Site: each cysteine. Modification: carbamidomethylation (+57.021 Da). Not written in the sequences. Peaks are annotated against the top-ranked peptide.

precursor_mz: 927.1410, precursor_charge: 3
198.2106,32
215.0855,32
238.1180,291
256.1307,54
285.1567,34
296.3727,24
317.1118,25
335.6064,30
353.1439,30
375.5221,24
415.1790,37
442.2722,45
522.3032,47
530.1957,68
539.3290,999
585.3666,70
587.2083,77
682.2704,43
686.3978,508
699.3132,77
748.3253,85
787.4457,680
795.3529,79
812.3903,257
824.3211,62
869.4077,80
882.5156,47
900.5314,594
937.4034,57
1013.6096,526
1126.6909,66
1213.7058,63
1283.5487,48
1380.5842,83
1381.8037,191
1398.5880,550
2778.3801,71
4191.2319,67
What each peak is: 442.27 y4 | 539.33 y5 | 686.40 y6 | 787.45 y7 | 900.53 y8 | 1013.61 y9 | 1126.69 y10 | 1381.80 y13 | 699.31 b8 | 812.39 b9 | 869.41 b10 | 1283.55 b14 | 1398.59 b15 | 522.30 y5-17 | 882.52 y8-18 | 682.27 b8-17 | 795.35 b9-17 | 1380.58 b15-18
Leading candidate: QAAAGGQDLGPADMDPASILLTFPPGLR (strong, 90%)
Molecular formula: C122H195N33O39S
Error: +0.0 ppm
Intensity explained: 80%
Precursor neutral mass: 2778.401 Da
Order taken from the database: Q1-D8, P11-M14, P16-S18, P25-R28

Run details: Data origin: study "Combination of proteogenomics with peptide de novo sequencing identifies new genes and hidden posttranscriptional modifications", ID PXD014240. Species: Sordaria macrospora. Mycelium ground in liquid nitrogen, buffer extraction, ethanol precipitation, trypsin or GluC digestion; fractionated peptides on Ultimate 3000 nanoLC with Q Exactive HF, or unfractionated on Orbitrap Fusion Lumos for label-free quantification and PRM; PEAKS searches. Recorded for this sample: strain: R19027 (wild type); genotype: wild type; genome: PRJNA391581; material: mycelium; time: 7 days; medium: BMM liquid medium; method: trypsin digestion, pH 8. The peptides come from proteins digested with trypsin.